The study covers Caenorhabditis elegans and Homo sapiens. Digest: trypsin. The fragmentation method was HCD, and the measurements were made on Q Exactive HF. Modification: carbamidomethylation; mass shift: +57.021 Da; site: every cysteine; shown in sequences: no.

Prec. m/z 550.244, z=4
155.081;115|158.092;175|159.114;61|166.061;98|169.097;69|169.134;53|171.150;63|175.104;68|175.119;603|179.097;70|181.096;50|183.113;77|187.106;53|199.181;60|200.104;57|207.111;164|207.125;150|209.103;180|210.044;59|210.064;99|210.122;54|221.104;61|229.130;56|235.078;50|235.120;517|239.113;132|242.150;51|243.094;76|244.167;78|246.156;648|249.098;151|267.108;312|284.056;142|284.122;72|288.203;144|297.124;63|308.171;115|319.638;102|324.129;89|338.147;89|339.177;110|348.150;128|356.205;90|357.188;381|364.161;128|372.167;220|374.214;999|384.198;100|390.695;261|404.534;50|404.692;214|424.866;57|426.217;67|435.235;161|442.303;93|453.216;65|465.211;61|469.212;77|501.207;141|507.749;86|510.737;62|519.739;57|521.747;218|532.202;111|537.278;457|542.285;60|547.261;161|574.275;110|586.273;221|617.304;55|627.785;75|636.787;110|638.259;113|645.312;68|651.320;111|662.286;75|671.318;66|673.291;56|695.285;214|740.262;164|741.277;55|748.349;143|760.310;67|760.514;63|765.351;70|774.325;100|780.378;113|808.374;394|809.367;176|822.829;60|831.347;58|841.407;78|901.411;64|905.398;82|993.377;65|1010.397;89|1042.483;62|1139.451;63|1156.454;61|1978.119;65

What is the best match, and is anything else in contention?
- YAHEHGIPHETCN[Deamidated]NYQAR | high

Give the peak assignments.
175.119  y1
246.156  y2
374.214  y3
537.278  y4
651.320  y5
1156.454  y9
372.167  b3
501.207  b4
638.259  b5
319.638  b5^2+
695.285  b6
348.150  b6^2+
808.374  b7
404.692  b7^2+
453.216  b8^2+
1042.483  b9
521.747  b9^2+
586.273  b10^2+
636.787  b11^2+
424.866  b11^3+
774.325  b13^2+
831.347  b14^2+
158.092  y1-17
229.130  y2-17
356.205  y3-18
357.188  y3-17
179.097  y3-17^2+
1010.397  y8-17
1139.451  y9-17
905.398  y15-17^2+
627.785  b11-18^2+
822.829  b14-17^2+
207.111  a2
780.378  a7
200.104  QA internal
207.125  PH-28 internal
209.103  AH internal
235.120  PH internal
239.113  HE-28 internal
249.098  HE-18 internal
267.108  HE internal
308.171  HGI internal
324.129  EHG internal
338.147  AHE internal
364.161  PHE internal
465.211  PHET internal
740.262  PHETCN[Deamidated] internal

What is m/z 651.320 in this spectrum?
The peak at m/z 651.320 belongs to y5, i.e. the last 5 residues (NYQAR), charge 1+.

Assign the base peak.
Peak at m/z 374.214, assigned y3: the last 3 residues (QAR), charge 1+.

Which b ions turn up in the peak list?
b3, b4, b5, b6, b7, b8, b9, b10, b11, b13 and b14.